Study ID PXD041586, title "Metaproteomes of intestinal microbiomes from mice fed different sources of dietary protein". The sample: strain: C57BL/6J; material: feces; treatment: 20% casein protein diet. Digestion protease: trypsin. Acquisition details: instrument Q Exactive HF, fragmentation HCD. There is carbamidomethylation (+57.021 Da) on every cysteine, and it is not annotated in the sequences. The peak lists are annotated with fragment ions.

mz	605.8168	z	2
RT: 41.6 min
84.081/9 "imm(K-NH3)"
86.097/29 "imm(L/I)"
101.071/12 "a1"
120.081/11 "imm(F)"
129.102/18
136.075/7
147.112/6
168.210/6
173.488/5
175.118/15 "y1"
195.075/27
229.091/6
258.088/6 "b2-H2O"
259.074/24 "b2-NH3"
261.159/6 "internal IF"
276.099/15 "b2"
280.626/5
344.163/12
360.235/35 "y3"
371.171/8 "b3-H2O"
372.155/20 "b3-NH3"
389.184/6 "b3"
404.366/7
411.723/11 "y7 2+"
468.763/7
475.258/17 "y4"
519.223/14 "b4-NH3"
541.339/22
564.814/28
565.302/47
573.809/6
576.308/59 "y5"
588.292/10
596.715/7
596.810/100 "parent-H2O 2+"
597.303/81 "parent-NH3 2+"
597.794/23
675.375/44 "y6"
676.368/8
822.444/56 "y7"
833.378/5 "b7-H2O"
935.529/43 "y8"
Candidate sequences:
1) QM(+15.99)IFVTDKGR: 0.99
Calculated mass: 1209.6176 Da
Matched intensity: 71%
Bond coverage: 7 of 9
Protein: Zymogen granule membrane protein 16 (Zg16, Q8K0C5)
Protein positions: 107-116
Observed mass: 1209.619 Da
Residues whose order the peaks leave open: Q1-M2, K8-G9